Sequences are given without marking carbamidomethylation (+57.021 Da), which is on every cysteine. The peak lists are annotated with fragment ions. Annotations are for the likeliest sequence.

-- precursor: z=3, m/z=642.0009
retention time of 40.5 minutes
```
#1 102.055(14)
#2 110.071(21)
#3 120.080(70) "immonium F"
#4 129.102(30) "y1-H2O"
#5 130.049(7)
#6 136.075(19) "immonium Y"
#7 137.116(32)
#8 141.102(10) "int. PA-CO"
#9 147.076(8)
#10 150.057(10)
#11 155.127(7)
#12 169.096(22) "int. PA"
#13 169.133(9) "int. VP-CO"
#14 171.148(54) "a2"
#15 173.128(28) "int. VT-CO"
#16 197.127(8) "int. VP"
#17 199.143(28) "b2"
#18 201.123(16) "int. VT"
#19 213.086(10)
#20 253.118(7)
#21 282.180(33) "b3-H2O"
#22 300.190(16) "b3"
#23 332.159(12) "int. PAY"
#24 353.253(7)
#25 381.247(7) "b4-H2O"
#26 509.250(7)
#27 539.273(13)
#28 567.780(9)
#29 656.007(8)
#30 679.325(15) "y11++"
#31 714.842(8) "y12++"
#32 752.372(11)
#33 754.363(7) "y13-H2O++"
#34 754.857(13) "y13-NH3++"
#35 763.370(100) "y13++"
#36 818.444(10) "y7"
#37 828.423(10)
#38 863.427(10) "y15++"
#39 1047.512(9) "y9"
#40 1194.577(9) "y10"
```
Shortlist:
#1 VVTVPAYFNDSQRQATK 0.99
Calculated mass: 1922.9850 Da | Protein match: Heat shock cognate 71 kDa protein (HSPA8, P11142) | Location: 143-159 | Species: Homo sapiens | Measured neutral mass: 1922.981 Da | Order not fixed by the main ion series: N9-D10, S11-K17

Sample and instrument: Derived from Homo sapiens. The sample: material: cell lysate; method: SILAC, Q Exactive; silac pair: MCF-10A vs MCF-7. Precursor fragmentation: HCD.